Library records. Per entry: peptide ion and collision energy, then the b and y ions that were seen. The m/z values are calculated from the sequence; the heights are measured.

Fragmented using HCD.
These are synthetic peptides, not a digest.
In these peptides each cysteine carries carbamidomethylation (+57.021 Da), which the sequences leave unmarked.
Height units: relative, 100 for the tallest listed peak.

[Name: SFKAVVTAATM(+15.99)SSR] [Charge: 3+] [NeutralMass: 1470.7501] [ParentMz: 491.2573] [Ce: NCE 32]
#ProductMz	norm. int. (%)	ion
175.119	15	y1
235.108	12	b2
248.613	6	y4++
262.151	11	y2
299.137	34	y5++
316.692	2	b6++
334.655	8	y6++
349.183	64	y3
363.203	8	b3
367.216	9	b7++
370.174	2	y7++
402.734	4	b8++
420.698	1	y8++
434.240	32	b4
438.253	2	b9++
488.777	1	b10++
496.218	64	y4
597.266	100	y5
619.332	3	y12++
632.377	49	b6
668.303	77	y6
733.424	25	b7
739.340	36	y7
804.461	18	b8
840.388	15	y8
875.499	5	b9
$$$$

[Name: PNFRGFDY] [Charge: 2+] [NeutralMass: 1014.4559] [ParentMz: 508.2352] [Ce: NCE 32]
#ProductMz	norm. int. (%)	ion
182.081	35	y1
212.103	20	b2
258.140	1	b4++
297.108	12	y2
329.153	1	y5++
359.171	2	b3
360.185	2	b6++
417.698	36	b7++
515.273	5	b4
572.294	4	b5
657.299	8	y5
719.362	10	b6
804.367	42	y6
834.389	33	b7
918.410	100	y7
$$$$

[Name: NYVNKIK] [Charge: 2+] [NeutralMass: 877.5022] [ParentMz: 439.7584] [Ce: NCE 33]
#ProductMz	norm. int. (%)	ion
147.113	27	y1
260.197	20	y2
278.114	27	b2
377.182	14	b3
382.737	11	y6++
388.292	12	y3
502.335	51	y4
601.403	100	y5
732.404	8	b6
764.466	25	y6
$$$$

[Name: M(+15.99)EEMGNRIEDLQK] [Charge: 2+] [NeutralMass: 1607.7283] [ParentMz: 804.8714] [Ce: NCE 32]
#ProductMz	norm. int. (%)	ion
147.113	100	y1
275.171	53	y2
277.085	48	b2
388.255	87	y3
406.128	64	b3
503.282	35	y4
611.247	44	b10++
632.325	30	y5
666.832	17	y11++
731.354	11	y12++
864.334	11	b7
1072.575	30	y9
1106.460	12	b9
1221.487	73	b10
1332.658	13	y11
1334.572	38	b11
1462.630	17	b12
$$$$

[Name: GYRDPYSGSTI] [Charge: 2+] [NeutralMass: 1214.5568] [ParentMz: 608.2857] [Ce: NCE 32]
#ProductMz	norm. int. (%)	ion
132.102	37	y1
221.092	3	b2
233.150	86	y2
295.140	3	b5++
320.182	4	y3
376.672	2	b6++
377.193	18	b3
420.188	6	b7++
448.698	6	b8++
464.235	5	y5
492.220	66	b4
542.738	2	b10++
589.273	8	b5
724.351	46	y7
752.336	81	b6
839.378	46	y8
896.390	100	b8
983.422	63	b9
995.479	6	y9
1084.469	25	b10
$$$$

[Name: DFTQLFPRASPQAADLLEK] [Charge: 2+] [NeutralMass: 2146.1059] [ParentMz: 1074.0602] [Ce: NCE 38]
#ProductMz	norm. int. (%)	ion
147.113	71	y1
263.103	100	b2
276.155	80	y2
364.150	54	b3
389.239	64	y3
492.209	40	b4
502.324	53	y4
582.296	3	b10++
605.293	57	b5
617.350	19	y5
688.388	11	y6
694.852	4	b12++
698.383	7	y13++
730.370	9	b13++
752.361	17	b6
759.425	4	y7
823.402	3	b15++
984.536	9	y9
1005.515	16	b8
1076.552	11	b9
1163.584	53	b10
1388.696	16	b12
1395.759	24	y13
1459.733	7	b13
1530.770	11	b14
1542.828	9	y14
1645.797	63	b15
1758.881	6	b16
$$$$

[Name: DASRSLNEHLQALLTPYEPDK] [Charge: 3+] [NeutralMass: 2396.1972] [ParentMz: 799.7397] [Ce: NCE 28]
#ProductMz	norm. int. (%)	ion
147.113	19	y1
262.140	4	y2
359.193	81	y3
488.235	7	y4
505.736	85	b9++
562.278	44	b10++
626.307	81	b11++
661.826	100	b12++
694.377	22	y12++
718.368	63	b13++
744.363	7	b7
748.351	48	y6
774.910	44	b14++
825.434	33	b15++
849.399	33	y7
873.406	37	b8
955.492	7	b17++
962.483	33	y8
1010.465	19	b9
1020.013	22	b18++
1075.567	19	y9
1123.549	11	b10
1126.053	4	b20++
1146.604	30	y10
1274.663	19	y11
1322.645	4	b12
1387.747	15	y12
1548.813	4	b14
1649.861	7	b15
$$$$

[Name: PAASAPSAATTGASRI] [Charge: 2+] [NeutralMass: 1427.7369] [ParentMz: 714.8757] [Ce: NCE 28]
#ProductMz	norm. int. (%)	ion
169.097	22	b2
240.134	28	b3
327.166	21	b4
375.235	2	y3
398.203	34	b5
495.256	2	b6
503.294	3	y5
516.278	12	y11++
551.796	3	y12++
582.288	1	b7
604.341	3	y6
630.831	1	y14++
649.328	2	b15++
653.325	2	b8
705.389	6	y7
724.362	1	b9
776.426	8	y8
847.463	4	y9
934.495	5	y10
1031.548	100	y11
1102.585	11	y12
1189.617	12	y13
1260.654	9	y14
1331.691	3	y15
$$$$

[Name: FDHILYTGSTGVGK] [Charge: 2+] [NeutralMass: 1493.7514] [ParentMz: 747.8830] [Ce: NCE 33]
#ProductMz	norm. int. (%)	ion
147.113	13	y1
204.134	29	y2
303.203	7	y3
360.224	15	y4
400.162	100	b3
461.272	10	y5
513.246	31	b4
605.325	17	y7
616.835	15	y12++
626.330	16	b5
646.320	1	b12++
674.349	2	y13++
674.830	2	b13++
706.373	27	y8
789.393	6	b6
869.436	33	y9
890.441	3	b7
947.462	3	b8
982.520	55	y10
1095.604	14	y11
1192.563	3	b11
1291.632	2	b12
1348.653	2	b13
$$$$

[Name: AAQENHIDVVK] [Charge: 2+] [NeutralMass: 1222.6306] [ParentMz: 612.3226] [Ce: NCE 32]
#ProductMz	norm. int. (%)	ion
143.081	34	b2
147.113	100	y1
246.181	49	y2
271.140	25	b3
345.250	33	y3
355.713	3	y6++
400.183	10	b4
412.735	3	y7++
440.201	11	b8++
460.277	34	y4
477.256	5	y8++
489.736	3	b9++
514.226	3	b5
541.285	29	y9++
573.361	27	y5
576.804	48	y10++
651.284	28	b6
710.420	30	y6
764.369	23	b7
824.462	40	y7
879.396	69	b8
953.505	55	y8
978.464	69	b9
1077.532	33	b10
1081.564	16	y9
1152.601	2	y10
$$$$